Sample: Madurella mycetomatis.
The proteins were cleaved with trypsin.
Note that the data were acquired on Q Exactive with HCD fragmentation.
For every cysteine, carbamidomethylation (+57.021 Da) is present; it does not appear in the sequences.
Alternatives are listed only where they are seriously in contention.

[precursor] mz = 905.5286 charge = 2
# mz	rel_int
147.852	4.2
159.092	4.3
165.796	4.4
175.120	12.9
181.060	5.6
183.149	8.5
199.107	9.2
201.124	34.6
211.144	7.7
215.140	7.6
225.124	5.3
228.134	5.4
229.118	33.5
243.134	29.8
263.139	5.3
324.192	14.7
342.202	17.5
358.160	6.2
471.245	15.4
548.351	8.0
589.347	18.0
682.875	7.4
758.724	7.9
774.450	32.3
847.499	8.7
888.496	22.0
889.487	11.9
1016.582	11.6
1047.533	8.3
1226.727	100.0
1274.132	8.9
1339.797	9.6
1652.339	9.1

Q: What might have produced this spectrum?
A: EVIELPLKNPELFLR (secure, 99%)

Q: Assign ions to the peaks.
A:
mz,ion
1226.727,y10
201.124,a2
229.118,b2
774.450,y6
243.134,internal IE
888.496,y7
342.202,b3
471.245,b4
324.192,b3-H2O
175.120,y1
1016.582,y8
1339.797,y11
183.149,internal LP-CO
548.351,y4
211.144,internal LP
215.140,internal IE-CO
225.124,internal IE-H2O

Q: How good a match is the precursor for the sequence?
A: Calculation gives m/z 905.5273, hence an error of +1.5 ppm.

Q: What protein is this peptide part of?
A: AAA+ ATPase domain-containing protein (MMYC01_206304, A0A175VXN5), residues 555 to 569.